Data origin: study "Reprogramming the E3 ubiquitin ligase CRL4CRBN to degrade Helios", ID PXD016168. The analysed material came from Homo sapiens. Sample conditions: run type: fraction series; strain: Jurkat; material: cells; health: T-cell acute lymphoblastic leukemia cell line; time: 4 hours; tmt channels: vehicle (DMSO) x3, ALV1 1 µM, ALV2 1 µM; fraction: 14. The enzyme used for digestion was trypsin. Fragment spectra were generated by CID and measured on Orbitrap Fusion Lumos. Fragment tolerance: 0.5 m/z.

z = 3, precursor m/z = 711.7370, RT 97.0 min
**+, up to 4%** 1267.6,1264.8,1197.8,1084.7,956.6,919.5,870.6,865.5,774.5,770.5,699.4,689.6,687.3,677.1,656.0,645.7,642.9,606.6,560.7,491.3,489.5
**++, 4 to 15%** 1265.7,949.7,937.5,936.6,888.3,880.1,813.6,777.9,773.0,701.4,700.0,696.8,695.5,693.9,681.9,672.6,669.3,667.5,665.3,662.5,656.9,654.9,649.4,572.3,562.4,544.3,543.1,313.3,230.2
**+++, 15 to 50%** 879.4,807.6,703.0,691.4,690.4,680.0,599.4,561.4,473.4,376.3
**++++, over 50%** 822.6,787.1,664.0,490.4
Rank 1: DK(+229.16)PVTGEQIEVFANK(+229.16)
Probability: 0.98
Close rivals: none in contention
Modified residues: a TMT 6/10/11-plex tag on K2 and a TMT 6/10/11-plex tag on K15
Error: +0.4 ppm
Explained intensity: 73%
Bonds covered: 10 of 14
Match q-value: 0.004
Protein match: THO complex subunit 1 (THOC1, Q96FV9)
Location: 566-580
Organism: Homo sapiens
Stretches of unproven order: D1-K2, P3-V4, G6-E7, V11-F12
Labelled peaks:
y1	376.3
y2	490.4
y3	561.4
y5	807.6
y6	936.6
b2	473.4
b4	669.3
b5	770.5
b7	956.6
b8	1084.7
b8++	543.1
b9	1197.8
b9++	599.4
b10++	664.0
b12++	787.1
b13++	822.6
b14++	879.4
y4-H2O	690.4
y4-NH3	691.4
y6-NH3	919.5
b10-H2O++	654.9
b12-H2O++	777.9
b13-H2O++	813.6
y2 iso1	491.3
y3 iso1	562.4
y6 iso1	937.5